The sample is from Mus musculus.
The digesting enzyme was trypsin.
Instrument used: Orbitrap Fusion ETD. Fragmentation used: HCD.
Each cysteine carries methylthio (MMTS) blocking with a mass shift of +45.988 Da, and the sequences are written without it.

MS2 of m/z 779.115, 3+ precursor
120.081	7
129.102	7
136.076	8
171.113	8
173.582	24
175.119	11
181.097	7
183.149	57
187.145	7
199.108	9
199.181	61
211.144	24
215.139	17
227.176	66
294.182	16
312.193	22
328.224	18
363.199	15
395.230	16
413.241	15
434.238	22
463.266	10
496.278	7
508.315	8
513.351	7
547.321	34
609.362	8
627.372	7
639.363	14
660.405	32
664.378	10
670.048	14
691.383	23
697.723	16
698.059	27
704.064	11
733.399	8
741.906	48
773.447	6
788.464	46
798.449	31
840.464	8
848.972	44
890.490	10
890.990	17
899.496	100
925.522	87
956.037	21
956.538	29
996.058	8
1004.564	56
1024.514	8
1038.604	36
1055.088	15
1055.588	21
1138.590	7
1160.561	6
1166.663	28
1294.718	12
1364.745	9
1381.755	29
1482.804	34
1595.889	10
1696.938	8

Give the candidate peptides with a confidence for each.
LLTPITTLTSQQIHQILASTR, probability 99%

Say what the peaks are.
internal TP-CO	171.113
y1	175.119
internal TP-H2O	181.097
internal PI-CO	183.149
internal LT-CO	187.145
internal TP	199.108
a2	199.181
internal PI	211.144
internal LT	215.139
b2	227.176
internal LTP-H2O	294.182
internal LTP	312.193
b3	328.224
y3	363.199
internal TPIT	413.241
y4	434.238
y8++	463.266
y5	547.321
internal PITTLT	627.372
y6	660.405
y18+++	670.048
y12++	691.383
y13-NH3++	733.399
y13++	741.906
parent-NH3+++	773.447
y7	788.464
y14++	798.449
y15-NH3++	840.464
y15++	848.972
y16-H2O++	890.490
y16-NH3++	890.990
y16++	899.496
y8	925.522
y17++	956.037
y17++ iso1	956.538
y18-NH3++	996.058
y18++	1004.564
y9	1038.604
y19++	1055.088
y19++ iso1	1055.588
y10	1166.663
y11	1294.718
y12	1381.755
y13	1482.804
y14	1595.889
y15	1696.938